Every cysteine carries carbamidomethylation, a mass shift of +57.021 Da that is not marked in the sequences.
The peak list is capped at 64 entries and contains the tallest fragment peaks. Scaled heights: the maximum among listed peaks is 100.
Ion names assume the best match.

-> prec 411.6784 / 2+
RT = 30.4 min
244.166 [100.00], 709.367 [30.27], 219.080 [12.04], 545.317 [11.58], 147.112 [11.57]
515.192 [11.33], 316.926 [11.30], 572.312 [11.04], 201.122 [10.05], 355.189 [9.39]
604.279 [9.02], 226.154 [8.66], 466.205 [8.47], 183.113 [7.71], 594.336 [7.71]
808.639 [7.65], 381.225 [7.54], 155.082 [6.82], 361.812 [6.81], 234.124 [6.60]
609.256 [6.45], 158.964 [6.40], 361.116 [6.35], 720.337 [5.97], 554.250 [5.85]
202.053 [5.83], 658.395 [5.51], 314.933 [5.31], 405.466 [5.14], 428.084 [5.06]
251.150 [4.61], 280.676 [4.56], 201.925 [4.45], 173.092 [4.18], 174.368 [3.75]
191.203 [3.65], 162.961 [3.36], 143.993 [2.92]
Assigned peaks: {"y1": 147.112, "y2": 244.166, "y5": 604.279, "b2": 219.080, "y2-H2O": 226.154, "b2-CH4SO": 155.082, "b5-CH4SO": 515.192, "int MND": 361.116}
Match: AM(ox)MNDPK
Confidence: confident
Elemental formula: C32H55N9O12S2
Calculated mass: 821.3412 Da
Error: +1.3 ppm
Bond coverage: 3 of 6
Protein match: RNA signal recognition particle (B9G79_01315, A0A1Z3N499)
Protein positions: 86-92
Measured neutral mass: 821.342 Da

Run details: Recorded for this sample: organism: Bdellovibrio bacteriovorus; material: cells; extract: whole cell extract; method: Q Exactive, HCD, 120 min gradient. Digestion protease: trypsin. Fragmentation mode: HCD.